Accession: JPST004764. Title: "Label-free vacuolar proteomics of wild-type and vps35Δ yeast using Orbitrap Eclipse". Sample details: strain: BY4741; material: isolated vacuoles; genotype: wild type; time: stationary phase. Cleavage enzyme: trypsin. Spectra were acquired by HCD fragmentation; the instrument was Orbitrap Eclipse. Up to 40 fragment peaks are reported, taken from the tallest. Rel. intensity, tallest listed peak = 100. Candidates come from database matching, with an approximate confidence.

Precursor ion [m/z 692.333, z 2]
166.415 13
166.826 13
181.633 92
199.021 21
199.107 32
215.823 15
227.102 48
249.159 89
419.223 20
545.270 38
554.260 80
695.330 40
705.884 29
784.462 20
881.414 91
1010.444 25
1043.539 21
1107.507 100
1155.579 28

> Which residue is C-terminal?
K = lysine.

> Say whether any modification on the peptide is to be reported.
No, nothing to report.

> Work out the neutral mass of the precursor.
It comes to 1382.651 Da, via (m/z − 1.00728) × 2.

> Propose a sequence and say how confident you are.
  YIPEWFETGNK, probability 99%

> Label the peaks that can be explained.
int PE-CO 199.11 | int PE 227.10 | a2+ 249.16 | y4+ 419.22 | y9++ 554.26 | y6+ 695.33 | y7+ 881.41 | y8+ 1010.44 | y9+ 1107.51

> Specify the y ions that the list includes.
y4, y6, y7, y8 and y9.

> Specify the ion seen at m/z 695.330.
The peak at m/z 695.330 belongs to y6+, i.e. the last 6 residues (FETGNK), charge 1+.

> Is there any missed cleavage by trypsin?
Count: 0.